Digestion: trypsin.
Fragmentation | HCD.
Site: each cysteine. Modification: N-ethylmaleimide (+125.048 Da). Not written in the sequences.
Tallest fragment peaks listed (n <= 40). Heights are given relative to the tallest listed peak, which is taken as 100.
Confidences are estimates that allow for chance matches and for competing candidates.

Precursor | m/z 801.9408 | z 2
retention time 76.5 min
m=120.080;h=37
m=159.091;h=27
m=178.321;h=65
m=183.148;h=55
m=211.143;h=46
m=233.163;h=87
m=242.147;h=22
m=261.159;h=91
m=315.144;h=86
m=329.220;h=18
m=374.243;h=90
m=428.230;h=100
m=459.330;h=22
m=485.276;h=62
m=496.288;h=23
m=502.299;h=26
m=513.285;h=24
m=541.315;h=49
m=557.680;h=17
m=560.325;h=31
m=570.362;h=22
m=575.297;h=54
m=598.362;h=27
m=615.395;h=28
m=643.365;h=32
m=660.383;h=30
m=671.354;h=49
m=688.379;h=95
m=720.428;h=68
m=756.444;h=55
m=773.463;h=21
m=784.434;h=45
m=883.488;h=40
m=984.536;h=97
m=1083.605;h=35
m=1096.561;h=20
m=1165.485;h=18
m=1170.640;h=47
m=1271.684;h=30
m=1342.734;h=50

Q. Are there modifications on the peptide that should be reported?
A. No, none to report.

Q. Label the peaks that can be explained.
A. {"720.428": "y6", "883.488": "y7 +Y", "984.536": "y8 +T", "1083.605": "y9 +V", "1170.640": "y10 +S", "1271.684": "y11 +T", "261.159": "b2 +LF", "329.220": "y3-18", "233.163": "a2", "120.080": "imm F"}

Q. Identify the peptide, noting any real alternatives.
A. LFATSVTYPYLTVK
Chance of being right: 99%
Other contenders: none found

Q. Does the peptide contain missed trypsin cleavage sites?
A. Zero.

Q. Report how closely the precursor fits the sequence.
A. Theory gives m/z 801.9425; the error is then -2.2 ppm.

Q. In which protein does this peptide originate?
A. Peroxisomal membrane protein Pmp47 (Rt10032_c07g3158, A0A511KFJ0, Rhodotorula toruloides), residues 249 to 262 (other genes whose proteins hold it: 3).

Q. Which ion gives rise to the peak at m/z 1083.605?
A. mz=1083.605; ion=y9; description=the last 9 residues (VTYPYLTVK), charge 1+